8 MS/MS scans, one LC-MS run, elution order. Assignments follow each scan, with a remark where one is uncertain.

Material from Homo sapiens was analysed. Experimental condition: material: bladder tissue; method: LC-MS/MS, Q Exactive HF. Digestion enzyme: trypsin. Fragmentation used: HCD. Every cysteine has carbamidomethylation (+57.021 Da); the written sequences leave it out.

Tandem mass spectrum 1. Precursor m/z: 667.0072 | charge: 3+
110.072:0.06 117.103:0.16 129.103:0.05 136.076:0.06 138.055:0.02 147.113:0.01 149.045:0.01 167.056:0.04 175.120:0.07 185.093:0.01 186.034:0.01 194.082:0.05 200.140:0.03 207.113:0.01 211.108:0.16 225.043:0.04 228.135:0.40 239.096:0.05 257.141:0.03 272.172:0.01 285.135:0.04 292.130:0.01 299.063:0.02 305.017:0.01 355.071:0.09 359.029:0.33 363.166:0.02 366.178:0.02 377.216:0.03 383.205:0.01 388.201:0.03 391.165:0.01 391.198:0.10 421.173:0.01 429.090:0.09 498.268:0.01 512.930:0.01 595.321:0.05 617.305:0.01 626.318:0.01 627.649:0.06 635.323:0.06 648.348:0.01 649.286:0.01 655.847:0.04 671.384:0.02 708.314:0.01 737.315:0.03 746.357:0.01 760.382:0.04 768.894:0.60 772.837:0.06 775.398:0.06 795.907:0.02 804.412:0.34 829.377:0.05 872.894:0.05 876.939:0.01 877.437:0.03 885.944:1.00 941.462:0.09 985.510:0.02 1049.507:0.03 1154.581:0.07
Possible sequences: {"VQYAPERPGPQPTAETTR picked at isotope +1": "strong"}
Mods: none; Backbone bonds with an ion: 8 of 17; Measured neutral mass: 1998.000 Da (M+1 peak)
Ions assigned: y16++ at 885.944, y14++ at 768.894, b2 at 228.135, y15++ at 804.412, b2-NH3 at 211.108, b3 at 391.198, y17-NH3++ at 941.462, y11 at 1154.581, y1 at 175.120, imm. Y at 136.076, y7 at 775.398, y12++ at 655.847, y14-NH3++ at 760.382, y16-NH3++ at 877.437, y3 at 377.216, y7++ at 388.201, a2 at 200.140, internal-QYA at 363.166, y15-NH3++ at 795.907, internal-QY at 292.130, y16-H2O++ at 876.939, internal-PER at 383.205

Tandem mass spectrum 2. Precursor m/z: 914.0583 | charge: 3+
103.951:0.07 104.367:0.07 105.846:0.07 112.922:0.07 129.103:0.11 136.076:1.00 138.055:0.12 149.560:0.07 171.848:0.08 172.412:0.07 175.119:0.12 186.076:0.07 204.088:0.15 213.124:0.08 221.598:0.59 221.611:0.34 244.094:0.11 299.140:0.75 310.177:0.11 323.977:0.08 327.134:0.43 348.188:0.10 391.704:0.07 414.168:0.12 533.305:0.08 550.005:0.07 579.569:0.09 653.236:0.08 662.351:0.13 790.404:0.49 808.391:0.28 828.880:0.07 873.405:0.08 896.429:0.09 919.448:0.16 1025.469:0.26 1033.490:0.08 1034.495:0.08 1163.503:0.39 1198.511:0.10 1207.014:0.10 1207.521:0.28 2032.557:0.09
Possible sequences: {"YYSPCEEHPAETNQNEGAESGTIR picked at isotope +1": "strong"}
Mods: only the fixed ones; Backbone bonds with an ion: 8 of 23; Measured neutral mass: 2739.153 Da (M+1 peak)
Ions assigned: imm. Y at 136.076, a2 at 299.140, y8 at 790.404, b2 at 327.134, y21++ at 1163.503, y22++ 13C at 1207.521, y9 at 919.448, y6 at 662.351, y1 at 175.119, b3 at 414.168, internal-NE at 244.094, y22-NH3++ at 1198.511, y22++ at 1207.014, y5 at 533.305, y10 13C at 1034.495, b5-H2O at 653.236, y10 at 1033.490, y16-NH3++ at 828.880

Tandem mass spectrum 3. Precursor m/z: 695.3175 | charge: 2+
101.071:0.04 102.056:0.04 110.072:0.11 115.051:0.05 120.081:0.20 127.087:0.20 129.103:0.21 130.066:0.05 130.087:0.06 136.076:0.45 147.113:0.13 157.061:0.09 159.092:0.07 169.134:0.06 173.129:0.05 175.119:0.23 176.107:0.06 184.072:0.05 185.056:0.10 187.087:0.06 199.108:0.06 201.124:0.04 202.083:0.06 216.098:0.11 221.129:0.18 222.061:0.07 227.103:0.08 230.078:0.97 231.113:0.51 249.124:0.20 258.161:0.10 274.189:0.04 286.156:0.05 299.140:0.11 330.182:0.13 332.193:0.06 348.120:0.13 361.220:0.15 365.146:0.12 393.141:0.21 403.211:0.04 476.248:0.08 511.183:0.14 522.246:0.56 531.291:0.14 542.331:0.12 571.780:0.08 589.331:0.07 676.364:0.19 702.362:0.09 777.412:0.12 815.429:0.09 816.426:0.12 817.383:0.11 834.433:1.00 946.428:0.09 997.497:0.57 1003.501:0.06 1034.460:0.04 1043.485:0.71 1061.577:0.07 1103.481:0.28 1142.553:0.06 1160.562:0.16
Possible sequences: {"NN[+0.9840]YYGTSIDSVR": "weak", "N[+0.9840]NYYGTSIDSVR": "weak"}
Measured neutral mass: 1388.620 Da
Ions assigned (best match): y8 at 834.433, b2 at 230.078, y9 at 997.497, imm. Y at 136.076, y1 at 175.119, b3 at 393.141, y6 at 676.364, y10 at 1160.562, y3 at 361.220, y7 at 777.412, a3 at 365.146, y8-H2O at 816.426, y4 at 476.248, y10-H2O++ at 571.780, y5 at 589.331, a2 at 202.083, y10-H2O at 1142.553, internal-SI-CO at 173.129, y2 at 274.189, internal-SI at 201.124

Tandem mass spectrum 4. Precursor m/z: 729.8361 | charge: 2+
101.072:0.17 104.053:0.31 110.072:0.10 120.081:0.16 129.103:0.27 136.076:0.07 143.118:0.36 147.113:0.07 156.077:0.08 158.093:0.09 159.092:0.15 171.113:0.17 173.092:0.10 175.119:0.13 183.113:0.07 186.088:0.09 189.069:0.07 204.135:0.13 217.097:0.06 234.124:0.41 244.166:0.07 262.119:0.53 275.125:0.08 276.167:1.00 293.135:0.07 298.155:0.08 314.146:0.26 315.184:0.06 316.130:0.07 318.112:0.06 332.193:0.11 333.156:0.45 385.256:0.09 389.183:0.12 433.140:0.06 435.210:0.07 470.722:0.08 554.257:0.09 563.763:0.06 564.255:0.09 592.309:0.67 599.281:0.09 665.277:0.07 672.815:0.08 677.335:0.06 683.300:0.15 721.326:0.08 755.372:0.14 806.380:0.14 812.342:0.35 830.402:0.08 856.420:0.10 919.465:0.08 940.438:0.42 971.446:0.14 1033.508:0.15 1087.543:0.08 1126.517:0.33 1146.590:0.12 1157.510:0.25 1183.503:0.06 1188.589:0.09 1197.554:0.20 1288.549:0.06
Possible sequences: {"NFAWKEEYDTR": "very strong"}
Mods: none; Backbone bonds with an ion: 9 of 10; Measured neutral mass: 1457.658 Da
Ions assigned: y2 at 276.167, b2 at 262.119, b3 at 333.156, y7 at 940.438, a2 at 234.124, y6 at 812.342, y8 at 1126.517, y9 at 1197.554, imm. F at 120.081, y5 at 683.300, imm. W at 159.092, y1 at 175.119, y9++ at 599.281, y1-NH3 at 158.093, y4 at 554.257, prec-NH3++ at 721.326, y10++ at 672.815, y7++ at 470.722, b3-NH3 at 316.130, imm. Y at 136.076, y8++ at 563.763, b9 at 1183.503, internal-WK at 315.184

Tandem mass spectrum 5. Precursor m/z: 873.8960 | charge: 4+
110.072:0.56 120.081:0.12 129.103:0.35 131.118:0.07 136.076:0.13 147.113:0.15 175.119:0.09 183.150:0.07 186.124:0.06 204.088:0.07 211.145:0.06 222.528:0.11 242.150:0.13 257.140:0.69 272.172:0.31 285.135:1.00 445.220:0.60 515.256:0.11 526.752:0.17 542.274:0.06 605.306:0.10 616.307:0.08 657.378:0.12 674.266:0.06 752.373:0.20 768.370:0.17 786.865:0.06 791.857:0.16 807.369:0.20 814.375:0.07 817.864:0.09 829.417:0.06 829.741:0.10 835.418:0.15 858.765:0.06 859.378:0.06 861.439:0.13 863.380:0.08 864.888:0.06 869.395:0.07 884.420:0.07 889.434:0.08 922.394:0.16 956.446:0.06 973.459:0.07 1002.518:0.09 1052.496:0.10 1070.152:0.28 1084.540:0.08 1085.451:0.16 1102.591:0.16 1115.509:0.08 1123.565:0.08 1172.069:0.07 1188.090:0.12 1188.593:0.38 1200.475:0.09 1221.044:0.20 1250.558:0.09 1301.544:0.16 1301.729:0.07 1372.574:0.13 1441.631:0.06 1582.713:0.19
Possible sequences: {"HFPEAGIHYPDSTTGDGKPLATDYN[+0.9840]GNCSLEK": "strong"}
Mods: deamidation on N25; Backbone bonds with an ion: 13 of 31; Measured neutral mass: 3491.555 Da
Ions assigned: b2 at 285.135, a2 at 257.140, b8++ at 445.220, imm. H at 110.072, y1-H2O at 129.103, y30+++ at 1070.152, y7 at 807.369, y23++ at 1221.044, b7 at 752.373, y14 at 1582.713, b9++ at 526.752, y9 at 1085.451, y8 at 922.394, y14++ at 791.857, y11 at 1301.544, y1 at 147.113, y12 at 1372.574, imm. Y at 136.076, internal-AGI at 242.150, a8 at 861.439, imm. F at 120.081, internal-PEAGIH at 605.306, b9 at 1052.496, y10 at 1200.475, b8 at 889.434, b16++ at 863.380, internal-PL-CO at 183.150, prec-H2O++++ at 869.395, y16++ at 884.420, internal-GK at 186.124, internal-PL at 211.145

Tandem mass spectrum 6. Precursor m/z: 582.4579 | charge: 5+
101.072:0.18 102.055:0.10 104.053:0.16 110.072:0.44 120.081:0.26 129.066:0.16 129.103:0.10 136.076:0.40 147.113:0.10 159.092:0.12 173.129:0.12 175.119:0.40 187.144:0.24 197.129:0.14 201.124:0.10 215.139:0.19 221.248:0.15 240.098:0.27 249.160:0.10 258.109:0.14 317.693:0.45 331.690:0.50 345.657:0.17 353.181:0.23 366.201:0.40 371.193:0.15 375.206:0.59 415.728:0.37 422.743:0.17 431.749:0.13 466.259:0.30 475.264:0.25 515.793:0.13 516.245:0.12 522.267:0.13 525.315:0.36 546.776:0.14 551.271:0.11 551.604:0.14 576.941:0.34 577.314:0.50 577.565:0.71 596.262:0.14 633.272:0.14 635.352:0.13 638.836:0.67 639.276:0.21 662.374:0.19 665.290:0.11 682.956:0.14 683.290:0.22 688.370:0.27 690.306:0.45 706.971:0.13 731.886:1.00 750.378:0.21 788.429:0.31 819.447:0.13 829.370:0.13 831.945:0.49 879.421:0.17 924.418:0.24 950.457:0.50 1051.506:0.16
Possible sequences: {"EQLYQQAMEEAAWHHMPHPSDSER picked at isotope +1": "strong"}
Mods: none; Backbone bonds with an ion: 10 of 23; Measured neutral mass: 2907.253 Da (M+1 peak)
Ions assigned: y6 at 690.306, imm. H at 110.072, imm. Y at 136.076, y1 at 175.119, b2-H2O at 240.098, y8 at 924.418, b3-H2O at 353.181, y17+++ 13C at 683.290, y16+++ at 639.276, imm. Q at 101.072, y6++ at 345.657, imm. M at 104.053, b3 at 371.193, y17+++ at 682.956, y15+++ at 596.262, b2 at 258.109, y14++ at 829.370, b4-H2O at 516.245, imm. W at 159.092, y11++ at 665.290, a1 at 102.055

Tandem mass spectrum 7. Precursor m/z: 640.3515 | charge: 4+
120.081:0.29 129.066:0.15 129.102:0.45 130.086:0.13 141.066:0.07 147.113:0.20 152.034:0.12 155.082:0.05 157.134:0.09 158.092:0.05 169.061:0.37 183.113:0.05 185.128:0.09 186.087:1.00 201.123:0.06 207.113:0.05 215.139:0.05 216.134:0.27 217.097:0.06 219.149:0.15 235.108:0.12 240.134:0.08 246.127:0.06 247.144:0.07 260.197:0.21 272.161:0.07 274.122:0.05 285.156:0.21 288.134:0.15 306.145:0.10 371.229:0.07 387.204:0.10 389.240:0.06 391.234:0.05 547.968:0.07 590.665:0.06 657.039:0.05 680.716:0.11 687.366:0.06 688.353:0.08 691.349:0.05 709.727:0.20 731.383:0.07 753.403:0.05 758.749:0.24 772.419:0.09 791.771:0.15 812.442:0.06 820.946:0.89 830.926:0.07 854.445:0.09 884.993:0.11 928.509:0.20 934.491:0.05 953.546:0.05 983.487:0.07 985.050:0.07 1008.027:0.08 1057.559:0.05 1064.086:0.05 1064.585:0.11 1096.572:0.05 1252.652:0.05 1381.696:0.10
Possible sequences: {"GQVFSALSKPGISSELLRPSDEIK": "very strong"}
Mods: none; Backbone bonds with an ion: 14 of 23; Measured neutral mass: 2557.377 Da
Ions assigned: b2 at 186.087, y15++ at 820.946, y1-H2O at 129.102, b2-NH3 at 169.061, imm. F at 120.081, internal-SK at 216.134, y21+++ at 758.749, b3 at 285.156, y2 at 260.197, y17++ at 928.509, y1 at 147.113, y20+++ at 709.727, y22+++ at 791.771, internal-VF-CO at 219.149, internal-FSA-H2O at 288.134, y1-NH3 at 130.086, internal-FS at 235.108, y16++ at 884.993, y20++ 13C at 1064.585, y19+++ at 680.716, internal-FSA at 306.145, internal-AL at 185.128, internal-AL-CO at 157.134, y14++ at 772.419, y6 at 688.353, internal-SAL at 272.161, internal-VF at 247.144, y18++ at 985.050, y3-H2O at 371.229, internal-FS-H2O at 217.097, y12++ at 687.366, internal-LS at 201.123, y3 at 389.240, y20++ at 1064.086, internal-PG at 155.082, internal-LS-H2O at 183.113, internal-FS-CO at 207.113, a2 at 158.092, y18+++ at 657.039

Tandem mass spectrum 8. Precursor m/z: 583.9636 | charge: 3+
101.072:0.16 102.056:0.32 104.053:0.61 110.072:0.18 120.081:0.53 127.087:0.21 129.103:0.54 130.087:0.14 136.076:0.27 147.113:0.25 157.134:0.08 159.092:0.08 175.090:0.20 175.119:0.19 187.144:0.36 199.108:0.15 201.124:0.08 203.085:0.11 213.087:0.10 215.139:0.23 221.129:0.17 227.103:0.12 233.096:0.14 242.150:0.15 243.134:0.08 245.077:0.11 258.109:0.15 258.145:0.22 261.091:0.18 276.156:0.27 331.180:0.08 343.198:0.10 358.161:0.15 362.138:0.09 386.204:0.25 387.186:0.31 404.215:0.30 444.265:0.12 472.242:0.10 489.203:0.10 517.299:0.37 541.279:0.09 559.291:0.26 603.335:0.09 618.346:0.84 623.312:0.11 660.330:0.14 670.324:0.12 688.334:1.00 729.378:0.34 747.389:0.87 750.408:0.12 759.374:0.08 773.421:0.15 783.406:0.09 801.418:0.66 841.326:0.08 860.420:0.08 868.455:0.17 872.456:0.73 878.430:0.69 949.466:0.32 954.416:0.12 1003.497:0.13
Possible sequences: {"KAMLDELAMETLQEK": "very strong"}
Mods: none; Backbone bonds with an ion: 12 of 14; Measured neutral mass: 1748.869 Da
Ions assigned: b6 at 688.334, y6 at 747.389, y5 at 618.346, b8 at 872.456, y7 at 878.430, b7 at 801.418, imm. M at 104.053, y1-H2O at 129.103, y4 at 517.299, internal-TL-CO at 187.144, y6-H2O at 729.378, y8 at 949.466, imm. E at 102.056, y3-NH3 at 387.186, y3 at 404.215, y2 at 276.156, b5 at 559.291, y1 at 147.113, y3-H2O at 386.204, internal-TL at 215.139, y2-H2O at 258.145, internal-AM-CO at 175.090, internal-ME at 261.091, imm. Q at 101.072, internal-QE at 258.109, a7 at 773.421, internal-LQ at 242.150, internal-LDE at 358.161, y1-NH3 at 130.087, internal-ME-CO at 233.096, b9 at 1003.497, b6-H2O at 670.324, b4 at 444.265, internal-DE at 245.077, internal-AM at 203.085, internal-TLQ at 343.198, internal-ETLQ at 472.242, internal-MLDE at 489.203, b5-H2O at 541.279, b7-H2O at 783.406, internal-MET at 362.138, internal-EL at 243.134, y7-H2O at 860.420, b3 at 331.180